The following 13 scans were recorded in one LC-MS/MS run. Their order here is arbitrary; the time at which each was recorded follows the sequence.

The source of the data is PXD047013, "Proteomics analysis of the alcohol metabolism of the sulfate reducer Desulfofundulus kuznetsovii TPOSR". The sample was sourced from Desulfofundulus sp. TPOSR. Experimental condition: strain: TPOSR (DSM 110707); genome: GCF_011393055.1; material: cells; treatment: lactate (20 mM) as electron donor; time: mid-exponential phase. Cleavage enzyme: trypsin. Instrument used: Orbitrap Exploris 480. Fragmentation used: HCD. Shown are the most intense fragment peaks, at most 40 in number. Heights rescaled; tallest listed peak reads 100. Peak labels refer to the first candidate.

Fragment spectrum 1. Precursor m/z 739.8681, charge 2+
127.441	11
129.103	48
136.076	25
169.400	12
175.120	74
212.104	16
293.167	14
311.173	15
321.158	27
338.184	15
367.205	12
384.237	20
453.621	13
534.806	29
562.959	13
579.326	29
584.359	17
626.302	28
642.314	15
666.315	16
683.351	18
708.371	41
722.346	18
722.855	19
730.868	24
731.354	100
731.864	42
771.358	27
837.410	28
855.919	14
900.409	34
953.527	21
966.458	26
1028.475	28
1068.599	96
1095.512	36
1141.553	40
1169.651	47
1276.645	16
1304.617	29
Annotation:
y1 175.120
y2 338.184
y4 579.326
y5 708.371
y6 837.410
y7 966.458
y8 1095.512
y9++ 626.302
b3 384.237
b5 642.314
b6 771.358
b7 900.409
b8 1028.475
b9 1141.553
b10 1304.617
y2-NH3 321.158
b3-NH3 367.205
parent-H2O++ 730.868
parent-NH3++ 731.354
imm Y 136.076
Likeliest peptide: LNREEEEQLYR, almost certain
Recorded at 16.7 min

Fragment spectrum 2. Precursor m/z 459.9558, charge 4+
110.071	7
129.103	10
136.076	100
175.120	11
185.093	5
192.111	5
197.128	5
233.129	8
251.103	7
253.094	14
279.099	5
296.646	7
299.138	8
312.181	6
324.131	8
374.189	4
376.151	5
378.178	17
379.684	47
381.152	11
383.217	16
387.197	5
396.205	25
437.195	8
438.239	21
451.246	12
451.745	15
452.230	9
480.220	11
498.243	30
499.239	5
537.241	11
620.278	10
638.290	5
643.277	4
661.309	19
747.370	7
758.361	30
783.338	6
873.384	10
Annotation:
y1 175.120
y2 312.181
y3 383.217
y3++ 192.111
y4 498.243
y5 661.309
y6 758.361
y6++ 379.684
y7 873.384
y7++ 437.195
b2 253.094
b3 324.131
b4 381.152
b5 480.220
b6 537.241
b7 638.290
b7-H2O 620.278
b8-H2O 783.338
int. YD-CO 251.103
int. YD 279.099
int. YDP 376.151
imm H 110.071
imm Y 136.076
Likeliest peptide: DHAGVGTYYDPYDAHR, almost certain
Recorded at 20.4 min

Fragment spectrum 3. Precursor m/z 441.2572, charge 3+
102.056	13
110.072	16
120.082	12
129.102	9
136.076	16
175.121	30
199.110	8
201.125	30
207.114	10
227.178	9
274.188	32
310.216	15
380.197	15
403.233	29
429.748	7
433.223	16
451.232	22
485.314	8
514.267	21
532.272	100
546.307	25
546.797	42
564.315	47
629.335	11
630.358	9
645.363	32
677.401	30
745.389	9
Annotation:
y1 175.121
y2 274.188
y3 403.233
y4 532.272
y5 645.363
b3 380.197
b4 451.232
b5 564.315
b6 677.401
y4-H2O 514.267
b4-H2O 433.223
b5-H2O 546.307
a1 102.056
int. LL 227.178
imm H 110.072
Likeliest peptide: ELHALLLEEVR, almost certain
Recorded at 30.1 min

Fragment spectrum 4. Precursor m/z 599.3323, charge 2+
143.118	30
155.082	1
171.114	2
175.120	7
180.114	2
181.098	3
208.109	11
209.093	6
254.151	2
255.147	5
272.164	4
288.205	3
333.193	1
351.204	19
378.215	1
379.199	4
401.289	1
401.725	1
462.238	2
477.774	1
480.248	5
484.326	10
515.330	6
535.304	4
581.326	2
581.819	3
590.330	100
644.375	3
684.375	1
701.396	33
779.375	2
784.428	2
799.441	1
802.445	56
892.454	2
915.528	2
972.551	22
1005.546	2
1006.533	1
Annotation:
y1 175.120
y2 288.205
y3 401.289
y4 515.330
y5 644.375
y6 701.396
y6++ 351.204
y7 802.445
y7++ 401.725
y8 915.528
y9 972.551
y10++ 535.304
y6-NH3 684.375
y7-H2O 784.428
y9-H2O++ 477.774
b2-H2O 208.109
b2-NH3 209.093
b4-H2O 378.215
b4-NH3 379.199
b5-NH3 480.248
b8-H2O 779.375
b9-H2O 892.454
b10-H2O 1005.546
b10-NH3 1006.533
a3 255.147
parent-H2O++ 590.330
int. GI-CO 143.118
int. PG 155.082
int. GI 171.114
Likeliest peptide: QPGITGENLLR, highly likely
Recorded at 25.5 min

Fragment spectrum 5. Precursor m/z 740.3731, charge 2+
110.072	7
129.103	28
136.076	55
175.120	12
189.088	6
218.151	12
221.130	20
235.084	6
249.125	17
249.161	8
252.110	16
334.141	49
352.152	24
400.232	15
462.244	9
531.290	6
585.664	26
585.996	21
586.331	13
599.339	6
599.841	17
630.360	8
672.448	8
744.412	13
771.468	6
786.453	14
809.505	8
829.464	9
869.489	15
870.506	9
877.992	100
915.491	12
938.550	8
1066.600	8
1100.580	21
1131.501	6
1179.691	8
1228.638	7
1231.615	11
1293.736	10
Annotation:
y1 175.120
y4 531.290
y5 630.360
y7 786.453
y8 915.491
y10 1100.580
y11 1231.615
b2 249.125
a2 221.130
Likeliest peptide: TFMGQEGVVNIER, almost certain
Recorded at 28.2 min

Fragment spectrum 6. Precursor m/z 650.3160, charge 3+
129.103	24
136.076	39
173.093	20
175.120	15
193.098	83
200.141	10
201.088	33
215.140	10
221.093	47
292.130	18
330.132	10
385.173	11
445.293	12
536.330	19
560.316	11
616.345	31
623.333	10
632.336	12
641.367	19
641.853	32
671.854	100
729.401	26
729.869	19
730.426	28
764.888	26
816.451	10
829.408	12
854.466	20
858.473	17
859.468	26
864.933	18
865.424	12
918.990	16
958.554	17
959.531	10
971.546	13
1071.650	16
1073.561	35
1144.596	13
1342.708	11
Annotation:
y4 445.293
y5 560.316
y7 730.426
y8 859.468
y10 1073.561
y11 1144.596
y12++ 623.333
y13 1342.708
y13++ 671.854
y15++ 764.888
y16++ 829.408
y17++ 864.933
b2 221.093
b3 292.130
y1-H2O 129.103
a2 193.098
int. TA 173.093
int. AE 201.088
int. ADPT 385.173
imm Y 136.076
Likeliest peptide: GYAEADPTADVEGLDAARK, almost certain
Recorded at 24.4 min

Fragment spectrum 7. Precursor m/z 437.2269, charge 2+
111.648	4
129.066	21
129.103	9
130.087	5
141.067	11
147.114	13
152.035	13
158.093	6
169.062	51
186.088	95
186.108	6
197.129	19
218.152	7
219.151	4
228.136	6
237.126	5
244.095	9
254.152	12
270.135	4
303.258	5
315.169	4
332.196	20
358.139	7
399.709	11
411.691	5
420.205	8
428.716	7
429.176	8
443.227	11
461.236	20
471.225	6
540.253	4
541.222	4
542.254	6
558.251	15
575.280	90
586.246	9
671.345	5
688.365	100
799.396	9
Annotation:
y1 147.114
y2 218.152
y3 332.196
y4 461.236
y5 575.280
y6 688.365
b2 186.088
b5 542.254
y1-H2O 129.103
y1-NH3 130.087
y3-NH3 315.169
y4-H2O 443.227
y5-NH3 558.251
y6-NH3 671.345
y7-NH3 799.396
y7-H2O++ 399.709
b2-NH3 169.062
a2 158.093
parent-NH3++ 428.716
int. IN 228.136
int. NE 244.095
int. NEN 358.139
int. NENA 429.176
int. INEN 471.225
Likeliest peptide: GQINENAK, almost certain
Recorded at 7.5 min

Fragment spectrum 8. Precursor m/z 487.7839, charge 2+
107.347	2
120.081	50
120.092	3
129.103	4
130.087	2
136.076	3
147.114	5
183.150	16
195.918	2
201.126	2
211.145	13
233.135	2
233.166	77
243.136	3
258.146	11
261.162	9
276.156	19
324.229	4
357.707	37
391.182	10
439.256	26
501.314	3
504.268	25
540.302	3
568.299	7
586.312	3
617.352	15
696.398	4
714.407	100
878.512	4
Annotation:
y1 147.114
y2 276.156
y3 391.182
y4 504.268
y5 617.352
y6 714.407
y6++ 357.707
b2 261.162
y1-H2O 129.103
y1-NH3 130.087
y2-H2O 258.146
y6-H2O 696.398
a2 233.166
int. IP-CO 183.150
int. IP 211.145
int. IPL 324.229
int. PLLD 439.256
int. PLLDE 568.299
imm F 120.081
Likeliest peptide: FIPLLDEK, almost certain
Recorded at 32.3 min

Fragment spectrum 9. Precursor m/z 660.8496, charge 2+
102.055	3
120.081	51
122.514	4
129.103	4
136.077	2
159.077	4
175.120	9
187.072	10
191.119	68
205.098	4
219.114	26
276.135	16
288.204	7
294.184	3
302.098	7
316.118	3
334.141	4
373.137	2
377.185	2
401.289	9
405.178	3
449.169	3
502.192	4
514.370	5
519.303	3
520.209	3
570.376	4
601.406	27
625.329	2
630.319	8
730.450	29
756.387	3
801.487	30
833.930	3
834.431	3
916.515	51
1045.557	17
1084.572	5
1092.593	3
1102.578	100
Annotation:
y1 175.120
y2 288.204
y3 401.289
y4 514.370
y5 601.406
y6 730.450
y7 801.487
y8 916.515
y9 1045.557
y10 1102.578
y11++ 625.329
b2 219.114
b3 276.135
b4 405.178
b5 520.209
y10-H2O 1084.572
b5-H2O 502.192
a2 191.119
a4 377.185
int. GE-CO 159.077
int. GE 187.072
int. FG 205.098
int. GED 302.098
int. EDA 316.118
int. FGE 334.141
int. GEDA 373.137
int. FGED 449.169
imm E 102.055
imm F 120.081
Likeliest peptide: AFGEDAESLLLR, almost certain
Recorded at 35.7 min

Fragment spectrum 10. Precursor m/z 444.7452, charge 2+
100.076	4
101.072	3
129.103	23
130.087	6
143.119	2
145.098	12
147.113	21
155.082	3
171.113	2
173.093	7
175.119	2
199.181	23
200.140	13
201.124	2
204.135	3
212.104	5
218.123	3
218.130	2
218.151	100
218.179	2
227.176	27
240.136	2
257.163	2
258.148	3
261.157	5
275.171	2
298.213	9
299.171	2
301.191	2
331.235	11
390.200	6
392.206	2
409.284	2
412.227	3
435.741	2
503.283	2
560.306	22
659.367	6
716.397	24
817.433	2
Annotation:
y1 147.113
y2 204.135
y3 261.157
y4 390.200
y5 503.283
y6 560.306
y8 716.397
b2 173.093
y1-H2O 129.103
y1-NH3 130.087
b2-H2O 155.082
b3-H2O 212.104
a2 145.098
parent-H2O++ 435.741
int. TGV-H2O 240.136
int. TGV 258.148
Likeliest peptide: ATGVGLEGGK, almost certain
Recorded at 12.4 min

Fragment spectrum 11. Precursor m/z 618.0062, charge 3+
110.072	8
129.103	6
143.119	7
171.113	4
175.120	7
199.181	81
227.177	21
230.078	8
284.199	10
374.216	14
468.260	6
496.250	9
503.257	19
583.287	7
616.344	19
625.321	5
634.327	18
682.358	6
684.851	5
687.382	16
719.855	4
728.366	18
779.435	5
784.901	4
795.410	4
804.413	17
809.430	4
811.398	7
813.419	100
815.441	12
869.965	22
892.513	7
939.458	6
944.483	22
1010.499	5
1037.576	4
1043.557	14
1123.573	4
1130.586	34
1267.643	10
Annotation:
y1 175.120
y3 374.216
y4 503.257
y5 616.344
y6 687.382
y7 815.441
y8 944.483
y9 1043.557
y10 1130.586
y11 1267.643
y11++ 634.327
y12++ 684.851
y13++ 728.366
y15++ 813.419
y16++ 869.965
b2 227.177
b3 284.199
b10 1037.576
y11-H2O++ 625.321
y13-NH3++ 719.855
y15-H2O++ 804.413
a2 199.181
int. IG-CO 143.119
int. IG 171.113
imm H 110.072
Likeliest peptide: IIGISTHSVEQALEAQR, almost certain
Recorded at 31.5 min

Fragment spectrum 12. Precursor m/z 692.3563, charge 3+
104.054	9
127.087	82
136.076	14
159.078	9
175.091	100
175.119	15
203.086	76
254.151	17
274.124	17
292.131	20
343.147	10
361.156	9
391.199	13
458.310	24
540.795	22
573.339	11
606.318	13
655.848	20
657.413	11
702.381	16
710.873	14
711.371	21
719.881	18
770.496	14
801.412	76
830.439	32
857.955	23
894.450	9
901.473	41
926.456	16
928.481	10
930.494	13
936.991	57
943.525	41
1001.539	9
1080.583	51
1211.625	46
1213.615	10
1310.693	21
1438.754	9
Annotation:
y1 175.119
y4 458.310
y5 573.339
y6 702.381
y7 830.439
y8 943.525
y9 1080.583
y9++ 540.795
y10 1211.625
y10++ 606.318
y11 1310.693
y11++ 655.848
y12 1438.754
y12++ 719.881
y13++ 801.412
y14++ 857.955
y15++ 901.473
y16++ 936.991
b2 203.086
b3 274.124
b4 361.156
y12-H2O++ 710.873
y12-NH3++ 711.371
y16-NH3++ 928.481
b4-H2O 343.147
a2 175.091
int. AS 159.078
int. YQ 292.131
int. YQV 391.199
imm M 104.054
imm Y 136.076
Likeliest peptide: AMASLYQVMHLQEDVLAR, almost certain
Recorded at 40.7 min

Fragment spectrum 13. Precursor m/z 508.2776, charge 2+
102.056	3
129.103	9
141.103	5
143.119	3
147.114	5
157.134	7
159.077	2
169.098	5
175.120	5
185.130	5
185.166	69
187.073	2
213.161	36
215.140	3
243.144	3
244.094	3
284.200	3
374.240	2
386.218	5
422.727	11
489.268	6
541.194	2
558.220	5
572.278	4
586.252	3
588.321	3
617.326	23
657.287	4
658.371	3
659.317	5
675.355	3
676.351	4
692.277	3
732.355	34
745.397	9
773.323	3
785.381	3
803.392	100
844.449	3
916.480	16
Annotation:
y1 147.114
y3 374.240
y4 489.268
y6 617.326
y7 732.355
y8 803.392
y9 916.480
b2 213.161
b3 284.200
y1-H2O 129.103
y8-H2O 785.381
a2 185.166
int. LA-CO 157.134
int. AD-CO 159.077
int. LA 185.130
int. AD 187.073
int. DQ 244.094
Likeliest peptide: VLADGADQVK, almost certain
Recorded at 13.4 min